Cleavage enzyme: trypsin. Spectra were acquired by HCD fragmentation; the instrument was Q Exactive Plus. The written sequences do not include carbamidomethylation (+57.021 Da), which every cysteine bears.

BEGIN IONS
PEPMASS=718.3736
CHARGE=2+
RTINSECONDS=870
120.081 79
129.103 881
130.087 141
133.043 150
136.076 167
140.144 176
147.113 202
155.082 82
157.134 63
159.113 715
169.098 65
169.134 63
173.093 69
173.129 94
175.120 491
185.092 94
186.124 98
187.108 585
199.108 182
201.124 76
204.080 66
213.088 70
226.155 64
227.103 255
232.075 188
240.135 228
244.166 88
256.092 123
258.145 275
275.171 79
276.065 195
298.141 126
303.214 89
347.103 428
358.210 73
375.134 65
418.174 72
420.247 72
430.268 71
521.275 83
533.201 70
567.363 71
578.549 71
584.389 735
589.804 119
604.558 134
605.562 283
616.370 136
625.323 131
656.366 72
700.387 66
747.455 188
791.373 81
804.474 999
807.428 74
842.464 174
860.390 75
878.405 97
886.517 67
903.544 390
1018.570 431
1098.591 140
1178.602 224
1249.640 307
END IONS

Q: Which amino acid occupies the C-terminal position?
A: Arginine (R).

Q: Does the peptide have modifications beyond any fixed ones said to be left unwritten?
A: The answer is no.

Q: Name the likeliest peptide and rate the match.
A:
1) SVACDVGYPALKR (prob. 0.99)

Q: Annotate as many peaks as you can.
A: 175.120: y(1), 303.214: y(2), 584.389: y(5), 747.455: y(6), 804.474: y(7), 903.544: y(8), 1018.570: y(9), 1178.602: y(10), 589.804: y(10)²⁺, 1249.640: y(11), 625.323: y(11)²⁺, 187.108: b(2), 258.145: b(3), 418.174: b(4), 533.201: b(5), 567.363: y(5)-NH3, 886.517: y(8)-NH3, 169.098: b(2)-H2O, 240.135: b(3)-H2O, 159.113: a(2), 204.080: AC-CO internal, 232.075: AC internal, 276.065: CD internal, 347.103: ACD internal, 375.134: CDV internal, 133.043: imm C(cam), 136.076: imm Y

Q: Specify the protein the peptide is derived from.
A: Integrin alpha-2 (ITGA2, P17301), residues 873 to 885.

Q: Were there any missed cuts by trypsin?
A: 1 (after K12).

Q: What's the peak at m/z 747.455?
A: The peak at m/z 747.455 is the ion y(6), which here means the last 6 residues (YPALKR), charge 1+.